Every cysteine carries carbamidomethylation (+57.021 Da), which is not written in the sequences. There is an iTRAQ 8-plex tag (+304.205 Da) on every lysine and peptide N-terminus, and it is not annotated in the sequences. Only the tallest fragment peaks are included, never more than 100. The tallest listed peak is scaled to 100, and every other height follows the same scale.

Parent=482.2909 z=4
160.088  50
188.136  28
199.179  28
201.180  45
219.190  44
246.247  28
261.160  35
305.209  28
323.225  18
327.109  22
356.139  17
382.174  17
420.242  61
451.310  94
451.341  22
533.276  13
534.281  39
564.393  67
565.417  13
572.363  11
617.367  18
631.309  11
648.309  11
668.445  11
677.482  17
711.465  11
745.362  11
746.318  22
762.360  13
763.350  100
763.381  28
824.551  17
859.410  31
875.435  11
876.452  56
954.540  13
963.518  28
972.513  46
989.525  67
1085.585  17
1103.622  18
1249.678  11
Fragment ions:
- 451.310: y(1)+ +K
- 564.393: y(2)+ +L
- 677.482: y(3)+ +I
- 824.551: y(4)+ +F
- 420.242: b(1)+ +D
- 534.281: b(2)+ +N
- 763.350: b(4)+ +ND
- 876.452: b(5)+ +L
- 989.525: b(6)+ +L
- 1249.678: b(8)+ +LF
- 631.309: b(3)-NH3+
- 746.318: b(4)-NH3+
- 859.410: b(5)-NH3+
- 972.513: b(6)-NH3+
- 1085.585: b(7)-NH3+
- 261.160: internal LF
Sequences that fit:
* DNNDLLLFILK [firm, 99%]
Mods: only the fixed ones
Molecular formula: C75[13C]14H148N20[15N]2O24
Theoretical neutral mass: 1925.1447 Da
Bond coverage: 9 of 10
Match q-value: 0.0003
Protein: DNA replication licensing factor MCM2 (Mcm2, P97310)
Taxon: Mus musculus

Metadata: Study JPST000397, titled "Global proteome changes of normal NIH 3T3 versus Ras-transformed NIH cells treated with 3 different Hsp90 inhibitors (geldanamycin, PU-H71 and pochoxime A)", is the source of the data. Source species: Mus musculus. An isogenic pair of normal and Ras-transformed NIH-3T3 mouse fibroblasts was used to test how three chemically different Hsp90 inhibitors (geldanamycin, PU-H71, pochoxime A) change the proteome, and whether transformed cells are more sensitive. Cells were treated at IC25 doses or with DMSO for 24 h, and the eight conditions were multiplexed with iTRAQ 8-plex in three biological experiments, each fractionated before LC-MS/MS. Conditions of this sample: material: cultured fibroblast cells; time: 24 h treatment; medium: DMEM with 10% fetal bovine serum; mixed in run: normal NIH-3T3 and Ras-transformed NIH-3T3 cells treated with vehicle (DMSO), geldanamycin, PU-H71 or pochoxime A. The proteins were cleaved with trypsin. Which instrument? TripleTOF 5600.